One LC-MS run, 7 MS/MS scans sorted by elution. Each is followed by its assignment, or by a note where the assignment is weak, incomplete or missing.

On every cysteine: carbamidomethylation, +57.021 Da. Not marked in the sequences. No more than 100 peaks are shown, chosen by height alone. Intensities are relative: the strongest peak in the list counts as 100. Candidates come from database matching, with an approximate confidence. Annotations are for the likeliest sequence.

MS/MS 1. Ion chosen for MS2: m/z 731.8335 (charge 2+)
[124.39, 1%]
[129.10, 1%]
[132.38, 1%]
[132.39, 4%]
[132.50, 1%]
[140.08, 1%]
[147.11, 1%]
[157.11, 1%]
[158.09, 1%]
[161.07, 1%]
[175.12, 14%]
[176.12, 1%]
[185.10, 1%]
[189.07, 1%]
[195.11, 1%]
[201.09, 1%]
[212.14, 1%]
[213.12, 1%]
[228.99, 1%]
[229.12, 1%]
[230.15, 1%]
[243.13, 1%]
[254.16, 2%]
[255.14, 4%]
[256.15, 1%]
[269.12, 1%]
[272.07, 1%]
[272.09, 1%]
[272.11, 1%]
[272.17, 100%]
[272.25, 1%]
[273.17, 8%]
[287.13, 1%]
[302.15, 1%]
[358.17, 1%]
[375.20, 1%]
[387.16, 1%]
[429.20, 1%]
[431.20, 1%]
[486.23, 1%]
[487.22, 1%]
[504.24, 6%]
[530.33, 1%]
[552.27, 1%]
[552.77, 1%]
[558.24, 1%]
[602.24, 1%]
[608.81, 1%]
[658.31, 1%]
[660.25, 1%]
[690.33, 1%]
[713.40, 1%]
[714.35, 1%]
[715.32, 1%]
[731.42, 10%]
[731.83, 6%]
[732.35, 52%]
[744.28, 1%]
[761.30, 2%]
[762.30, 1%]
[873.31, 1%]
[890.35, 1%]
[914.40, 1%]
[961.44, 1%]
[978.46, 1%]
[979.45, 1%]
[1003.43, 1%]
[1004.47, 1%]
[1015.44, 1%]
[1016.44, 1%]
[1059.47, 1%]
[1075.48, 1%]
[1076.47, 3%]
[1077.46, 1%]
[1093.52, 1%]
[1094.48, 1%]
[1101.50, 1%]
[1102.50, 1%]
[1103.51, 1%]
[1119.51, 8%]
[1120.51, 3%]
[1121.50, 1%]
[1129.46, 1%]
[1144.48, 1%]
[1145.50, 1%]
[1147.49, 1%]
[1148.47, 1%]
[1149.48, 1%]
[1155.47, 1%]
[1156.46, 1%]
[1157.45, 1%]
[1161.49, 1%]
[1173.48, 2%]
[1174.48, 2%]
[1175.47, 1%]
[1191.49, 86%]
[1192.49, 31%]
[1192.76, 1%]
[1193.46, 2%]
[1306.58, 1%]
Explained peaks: 175.12 y1 +R, 272.17 y2 +P, 189.07 b2 +GM, 302.15 b3 +L, 431.20 b4 +E, 961.44 b9, 1076.47 b10 +D, 1191.49 b11 +D, 157.11 y1-H2O, 158.09 y1-NH3, 254.16 y2-H2O, 255.14 y2-NH3, 914.40 y8-NH3, 1015.44 y9-NH3, 1144.48 y10-NH3, 1173.48 b11-H2O, 1174.48 b11-NH3, 161.07 a2, 243.13 internal-LE, 176.12 y1 M+1, 256.15 y2-NH3 M+1, 273.17 y2 M+1, 1016.44 y9-NH3 M+1, 1175.47 b11-NH3 M+1, 1192.49 b11 M+1
Assignment: GMLETGSERDDPR
ID confidence: 90%
Intensity explained: 68%

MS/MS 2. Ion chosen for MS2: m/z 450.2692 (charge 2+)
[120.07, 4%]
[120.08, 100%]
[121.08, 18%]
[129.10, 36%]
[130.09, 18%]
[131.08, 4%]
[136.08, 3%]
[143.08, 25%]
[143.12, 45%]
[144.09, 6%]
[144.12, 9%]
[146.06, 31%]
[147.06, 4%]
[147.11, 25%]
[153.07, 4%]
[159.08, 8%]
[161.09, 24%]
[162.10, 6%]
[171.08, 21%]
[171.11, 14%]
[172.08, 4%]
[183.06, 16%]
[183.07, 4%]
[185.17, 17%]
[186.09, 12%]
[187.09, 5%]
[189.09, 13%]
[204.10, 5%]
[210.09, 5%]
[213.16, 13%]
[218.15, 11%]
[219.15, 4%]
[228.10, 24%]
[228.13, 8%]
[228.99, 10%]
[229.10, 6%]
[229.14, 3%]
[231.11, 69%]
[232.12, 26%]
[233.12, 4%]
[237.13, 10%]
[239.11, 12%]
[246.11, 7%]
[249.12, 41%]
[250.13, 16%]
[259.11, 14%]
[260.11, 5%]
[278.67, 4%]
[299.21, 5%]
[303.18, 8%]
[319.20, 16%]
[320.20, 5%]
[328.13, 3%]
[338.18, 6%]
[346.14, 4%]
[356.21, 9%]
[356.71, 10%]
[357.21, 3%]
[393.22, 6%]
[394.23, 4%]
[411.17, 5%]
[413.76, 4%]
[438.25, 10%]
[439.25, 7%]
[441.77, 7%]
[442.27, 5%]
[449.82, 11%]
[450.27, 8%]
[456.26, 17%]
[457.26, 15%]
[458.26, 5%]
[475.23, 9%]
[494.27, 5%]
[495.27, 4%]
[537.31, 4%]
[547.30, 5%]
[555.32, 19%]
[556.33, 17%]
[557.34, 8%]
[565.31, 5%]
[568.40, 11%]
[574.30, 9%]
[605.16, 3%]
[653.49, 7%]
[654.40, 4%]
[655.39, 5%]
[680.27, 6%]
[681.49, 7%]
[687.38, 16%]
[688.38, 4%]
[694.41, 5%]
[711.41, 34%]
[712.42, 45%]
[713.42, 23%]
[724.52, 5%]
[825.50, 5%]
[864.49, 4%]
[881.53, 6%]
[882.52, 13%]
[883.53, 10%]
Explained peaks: 303.18 y3 +GAR, 475.23 y5 +GD, 574.30 y6 +V, 687.38 y7 +L, 213.16 b2 +VL, 185.17 a2, 688.38 y7 M+1
Assignment: VLLVGDGAR
ID confidence: 85%
Intensity explained: 6%
Likely also present: EFSTGLGVVHTAK, charge 3, m/z 449.24; its peaks: 147.11 y1, 218.15 y2, 456.26 y4, 654.40 y6, 711.41 y7, 881.53 y9

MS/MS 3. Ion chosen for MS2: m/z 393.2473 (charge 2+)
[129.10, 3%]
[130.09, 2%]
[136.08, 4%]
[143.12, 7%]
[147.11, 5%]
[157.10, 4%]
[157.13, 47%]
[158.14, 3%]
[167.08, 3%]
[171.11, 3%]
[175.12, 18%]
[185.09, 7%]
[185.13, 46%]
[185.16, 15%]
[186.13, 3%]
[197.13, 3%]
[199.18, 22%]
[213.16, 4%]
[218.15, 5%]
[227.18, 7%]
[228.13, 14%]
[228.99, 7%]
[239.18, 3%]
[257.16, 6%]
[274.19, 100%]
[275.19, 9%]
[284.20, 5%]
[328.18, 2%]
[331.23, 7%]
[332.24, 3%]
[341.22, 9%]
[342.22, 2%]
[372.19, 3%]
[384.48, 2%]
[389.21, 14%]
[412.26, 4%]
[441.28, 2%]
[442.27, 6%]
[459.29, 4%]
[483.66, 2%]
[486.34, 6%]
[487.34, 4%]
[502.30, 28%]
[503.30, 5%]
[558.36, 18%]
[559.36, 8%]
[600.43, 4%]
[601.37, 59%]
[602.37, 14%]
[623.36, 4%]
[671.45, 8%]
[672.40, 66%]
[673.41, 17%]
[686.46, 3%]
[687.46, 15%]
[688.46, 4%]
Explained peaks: 175.12 y1 +R, 274.19 y2 +V, 389.21 y3 +D, 502.30 y4 +I, 601.37 y5 +V, 672.40 y6 +A, 185.13 b2 +IA, 284.20 b3 +V, 257.16 y2-NH3, 372.19 y3-NH3, 157.13 a2, 143.12 internal-AV-CO, 171.11 internal-AV, 185.16 internal-VI-CO, 213.16 internal-VI, 328.18 internal-VID, 158.14 a2 M+1, 186.13 b2 M+1, 275.19 y2 M+1, 503.30 y4 M+1, 602.37 y5 M+1, 673.41 y6 M+1
Assignment: IAVIDVR
ID confidence: 95%
Intensity explained: 70%

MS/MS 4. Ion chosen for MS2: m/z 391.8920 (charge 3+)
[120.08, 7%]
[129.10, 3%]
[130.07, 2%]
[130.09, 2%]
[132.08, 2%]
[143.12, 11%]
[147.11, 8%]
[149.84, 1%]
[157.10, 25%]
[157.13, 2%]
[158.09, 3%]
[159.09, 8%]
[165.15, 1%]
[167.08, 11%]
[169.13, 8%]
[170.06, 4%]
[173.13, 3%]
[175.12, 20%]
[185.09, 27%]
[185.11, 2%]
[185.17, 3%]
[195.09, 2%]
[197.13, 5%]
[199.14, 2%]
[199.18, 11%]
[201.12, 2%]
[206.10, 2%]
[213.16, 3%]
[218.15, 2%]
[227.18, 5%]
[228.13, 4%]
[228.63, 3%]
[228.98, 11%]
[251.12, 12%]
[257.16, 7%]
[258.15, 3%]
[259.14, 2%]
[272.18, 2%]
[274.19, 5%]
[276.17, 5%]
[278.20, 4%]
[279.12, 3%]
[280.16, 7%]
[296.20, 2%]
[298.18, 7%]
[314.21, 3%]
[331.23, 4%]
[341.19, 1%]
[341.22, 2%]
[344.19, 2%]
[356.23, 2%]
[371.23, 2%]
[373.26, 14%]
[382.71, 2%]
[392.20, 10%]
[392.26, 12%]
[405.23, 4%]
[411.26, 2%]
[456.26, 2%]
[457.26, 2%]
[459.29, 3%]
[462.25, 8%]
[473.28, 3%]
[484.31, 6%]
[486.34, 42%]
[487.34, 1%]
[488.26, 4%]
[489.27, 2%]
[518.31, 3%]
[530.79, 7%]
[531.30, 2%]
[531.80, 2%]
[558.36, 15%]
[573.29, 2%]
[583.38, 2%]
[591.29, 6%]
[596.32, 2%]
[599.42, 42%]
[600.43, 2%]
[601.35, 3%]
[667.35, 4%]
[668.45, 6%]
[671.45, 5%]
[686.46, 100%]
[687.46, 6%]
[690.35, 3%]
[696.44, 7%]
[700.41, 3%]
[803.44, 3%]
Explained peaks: 175.12 y1 +R, 274.19 y2 +V, 591.29 y5 +MGE, 690.35 y6 +V, 530.79 y9^2 +LKE, 227.18 b2 +LL, 484.31 b4 +KE, 583.38 b5 +V, 158.09 y1-NH3, 257.16 y2-NH3, 573.29 y5-H2O, 169.13 b3-H2O^2, 199.18 a2, 531.30 y9^2 M+1, 531.80 y9^2 M+2
Assignment: LLKEVMGEVR
ID confidence: 65%
Likely also present: ALRDPNPVVIFGHK, charge 4, m/z 391.48; its peaks: 147.11 y1, 341.19 y3, 456.26 b4, 488.26 y4, 601.35 y5, 667.35 b6, 700.41 y6

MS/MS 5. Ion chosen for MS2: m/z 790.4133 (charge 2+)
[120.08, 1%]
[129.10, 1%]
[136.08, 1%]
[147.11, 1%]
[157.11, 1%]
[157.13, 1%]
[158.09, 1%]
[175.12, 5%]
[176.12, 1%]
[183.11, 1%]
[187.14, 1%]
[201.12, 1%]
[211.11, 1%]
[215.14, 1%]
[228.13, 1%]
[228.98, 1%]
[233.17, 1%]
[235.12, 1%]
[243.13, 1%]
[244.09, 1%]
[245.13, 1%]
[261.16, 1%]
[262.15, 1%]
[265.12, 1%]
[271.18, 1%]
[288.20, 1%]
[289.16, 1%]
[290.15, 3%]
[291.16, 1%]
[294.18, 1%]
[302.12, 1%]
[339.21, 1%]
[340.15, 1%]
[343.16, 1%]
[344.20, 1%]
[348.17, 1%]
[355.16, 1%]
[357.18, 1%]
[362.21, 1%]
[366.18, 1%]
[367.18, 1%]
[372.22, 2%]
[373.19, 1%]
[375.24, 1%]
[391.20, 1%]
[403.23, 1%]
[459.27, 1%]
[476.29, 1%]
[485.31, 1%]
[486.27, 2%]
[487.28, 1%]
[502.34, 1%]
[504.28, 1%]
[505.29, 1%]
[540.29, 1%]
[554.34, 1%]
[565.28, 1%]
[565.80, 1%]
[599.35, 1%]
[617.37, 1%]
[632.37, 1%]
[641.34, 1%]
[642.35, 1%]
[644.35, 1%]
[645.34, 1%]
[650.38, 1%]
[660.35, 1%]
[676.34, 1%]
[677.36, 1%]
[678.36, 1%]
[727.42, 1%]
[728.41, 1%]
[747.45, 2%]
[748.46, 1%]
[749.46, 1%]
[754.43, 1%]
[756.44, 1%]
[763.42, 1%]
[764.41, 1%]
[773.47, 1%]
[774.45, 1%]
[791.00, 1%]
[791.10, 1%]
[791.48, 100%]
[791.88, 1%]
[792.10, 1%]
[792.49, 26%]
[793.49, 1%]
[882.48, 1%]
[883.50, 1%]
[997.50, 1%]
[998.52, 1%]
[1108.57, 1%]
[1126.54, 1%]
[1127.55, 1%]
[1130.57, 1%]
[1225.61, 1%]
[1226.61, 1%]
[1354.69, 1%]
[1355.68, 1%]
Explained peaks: nothing assigned
Assignment: not identified
Some peaks fit a peptide that may have been co-isolated: LNEVEDQITHIDR, charge 2, m/z 791.40; its peaks: 175.12 y1, 228.13 b2, 357.18 b3, 540.29 y4, 641.34 y5, 882.48 y7, 997.50 y8, 1126.54 y9, 1225.61 y10

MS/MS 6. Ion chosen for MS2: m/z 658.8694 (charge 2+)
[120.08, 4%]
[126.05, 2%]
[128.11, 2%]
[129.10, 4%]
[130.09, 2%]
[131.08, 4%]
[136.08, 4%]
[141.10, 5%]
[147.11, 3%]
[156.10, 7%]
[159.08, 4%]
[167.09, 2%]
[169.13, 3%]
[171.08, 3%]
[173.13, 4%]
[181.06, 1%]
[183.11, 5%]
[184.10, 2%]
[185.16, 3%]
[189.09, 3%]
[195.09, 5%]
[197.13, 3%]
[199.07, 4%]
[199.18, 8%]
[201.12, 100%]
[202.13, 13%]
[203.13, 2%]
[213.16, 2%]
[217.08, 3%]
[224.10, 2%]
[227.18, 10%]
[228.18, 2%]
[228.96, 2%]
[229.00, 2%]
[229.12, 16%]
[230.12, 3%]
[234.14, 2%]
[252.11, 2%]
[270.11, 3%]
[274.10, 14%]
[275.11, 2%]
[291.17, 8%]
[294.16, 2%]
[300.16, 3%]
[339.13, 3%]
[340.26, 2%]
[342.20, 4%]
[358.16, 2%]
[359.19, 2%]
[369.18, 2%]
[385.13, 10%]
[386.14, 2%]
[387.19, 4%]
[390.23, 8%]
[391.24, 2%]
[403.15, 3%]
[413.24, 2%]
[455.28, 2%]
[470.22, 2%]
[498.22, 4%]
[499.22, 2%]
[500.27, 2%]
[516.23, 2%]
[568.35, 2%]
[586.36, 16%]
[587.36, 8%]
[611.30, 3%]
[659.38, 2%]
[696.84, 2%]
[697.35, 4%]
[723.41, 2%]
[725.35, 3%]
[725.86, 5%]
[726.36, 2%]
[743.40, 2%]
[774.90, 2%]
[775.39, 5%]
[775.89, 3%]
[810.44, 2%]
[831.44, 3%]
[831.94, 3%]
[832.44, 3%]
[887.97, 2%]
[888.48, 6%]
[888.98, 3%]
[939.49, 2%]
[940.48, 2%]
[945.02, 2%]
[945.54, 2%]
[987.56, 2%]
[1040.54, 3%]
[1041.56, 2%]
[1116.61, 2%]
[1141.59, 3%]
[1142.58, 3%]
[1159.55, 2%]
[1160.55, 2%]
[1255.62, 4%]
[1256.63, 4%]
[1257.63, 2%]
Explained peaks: nothing assigned
Assignment: unassigned

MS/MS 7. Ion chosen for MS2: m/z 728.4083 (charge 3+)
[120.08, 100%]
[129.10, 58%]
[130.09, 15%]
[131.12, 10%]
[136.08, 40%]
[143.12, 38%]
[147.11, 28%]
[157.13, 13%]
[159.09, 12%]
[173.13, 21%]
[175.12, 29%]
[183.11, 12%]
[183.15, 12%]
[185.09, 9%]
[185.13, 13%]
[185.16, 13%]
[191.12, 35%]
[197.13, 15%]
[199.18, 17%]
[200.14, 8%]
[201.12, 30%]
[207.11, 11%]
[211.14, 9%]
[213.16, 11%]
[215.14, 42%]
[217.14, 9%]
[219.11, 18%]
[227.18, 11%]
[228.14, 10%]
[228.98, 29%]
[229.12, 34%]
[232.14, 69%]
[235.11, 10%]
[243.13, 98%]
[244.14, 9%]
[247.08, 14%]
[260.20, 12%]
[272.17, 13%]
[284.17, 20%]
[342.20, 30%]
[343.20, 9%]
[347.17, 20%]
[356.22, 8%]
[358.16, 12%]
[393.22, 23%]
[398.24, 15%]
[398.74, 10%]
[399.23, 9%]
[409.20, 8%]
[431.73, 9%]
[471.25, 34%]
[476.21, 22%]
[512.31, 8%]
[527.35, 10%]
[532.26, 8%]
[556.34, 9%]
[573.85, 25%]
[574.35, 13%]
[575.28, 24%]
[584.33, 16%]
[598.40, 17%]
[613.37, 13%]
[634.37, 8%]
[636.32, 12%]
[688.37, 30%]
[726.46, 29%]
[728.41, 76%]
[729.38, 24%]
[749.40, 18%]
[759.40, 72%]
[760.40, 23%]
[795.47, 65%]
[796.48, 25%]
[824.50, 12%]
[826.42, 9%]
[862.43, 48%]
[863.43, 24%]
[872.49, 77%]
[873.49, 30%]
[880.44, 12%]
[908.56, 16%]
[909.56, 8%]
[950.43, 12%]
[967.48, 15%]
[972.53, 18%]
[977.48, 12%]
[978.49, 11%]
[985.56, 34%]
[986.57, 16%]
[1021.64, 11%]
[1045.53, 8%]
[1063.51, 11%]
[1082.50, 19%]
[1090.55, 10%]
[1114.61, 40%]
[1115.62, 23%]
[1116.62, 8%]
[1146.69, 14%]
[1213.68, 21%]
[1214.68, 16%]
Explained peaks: 175.12 y1 +R, 862.43 y7, 431.73 y7^2, 977.48 y8 +D, 1090.55 y9 +I, 211.14 b4-NH3^2, 728.41 prec^3, 120.08 imm. F, 863.43 y7 M+1
Assignment: LKVPLLSDQVIDPNSLFER
ID confidence: 55%

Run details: Sample conditions: organism: Metallosphaera javensis; material: whole cells; treatment: none (host monoculture). Digestion: trypsin. The instrument in this experiment was Orbitrap Exploris 480; ions were fragmented by HCD.